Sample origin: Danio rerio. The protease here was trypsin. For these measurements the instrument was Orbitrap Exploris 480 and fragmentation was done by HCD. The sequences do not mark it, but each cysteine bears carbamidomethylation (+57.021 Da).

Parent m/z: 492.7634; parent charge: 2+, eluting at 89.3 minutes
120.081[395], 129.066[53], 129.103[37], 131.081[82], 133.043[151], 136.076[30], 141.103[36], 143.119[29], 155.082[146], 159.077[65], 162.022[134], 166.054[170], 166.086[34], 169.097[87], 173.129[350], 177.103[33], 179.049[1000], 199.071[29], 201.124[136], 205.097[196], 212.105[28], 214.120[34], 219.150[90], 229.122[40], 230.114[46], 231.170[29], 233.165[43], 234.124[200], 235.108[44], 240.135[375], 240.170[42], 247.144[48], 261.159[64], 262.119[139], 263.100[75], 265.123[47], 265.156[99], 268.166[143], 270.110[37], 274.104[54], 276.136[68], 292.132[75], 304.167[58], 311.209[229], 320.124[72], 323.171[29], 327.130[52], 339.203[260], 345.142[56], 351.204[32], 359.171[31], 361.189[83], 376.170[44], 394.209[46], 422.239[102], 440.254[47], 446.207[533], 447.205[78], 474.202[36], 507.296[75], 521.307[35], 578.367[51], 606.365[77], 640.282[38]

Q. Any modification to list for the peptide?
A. None to report.

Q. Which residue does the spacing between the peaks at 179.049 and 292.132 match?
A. The observed gap, 113.083, agrees with the residue mass of leucine or isoleucine (L/I), 113.084.

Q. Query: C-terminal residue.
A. Cysteine (C)

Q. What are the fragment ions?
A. 179.049 -> y1 +C; 292.132 -> y2 +I; 446.207 -> y4 +PG; 201.124 -> b2 +TV; 440.254 -> b5 +PAA; 351.204 -> b4-18; 422.239 -> b5-18; 521.307 -> b6-18; 173.129 -> a2; 240.135 -> internal-PAA; 268.166 -> internal-VPA; 339.203 -> internal-VPAA; 133.043 -> immonium C(cam)

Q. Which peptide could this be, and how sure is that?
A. {"TVPAAVPGIC": 0.99}

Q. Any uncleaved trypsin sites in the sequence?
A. No missed sites.

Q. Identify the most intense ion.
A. m/z 179.049: y1, the last residue (C), charge 1+.

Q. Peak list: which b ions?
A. b2 and b5.

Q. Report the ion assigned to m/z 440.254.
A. m/z 440.254 is identified as b5, representing the first 5 residues (TVPAA), charge 1+.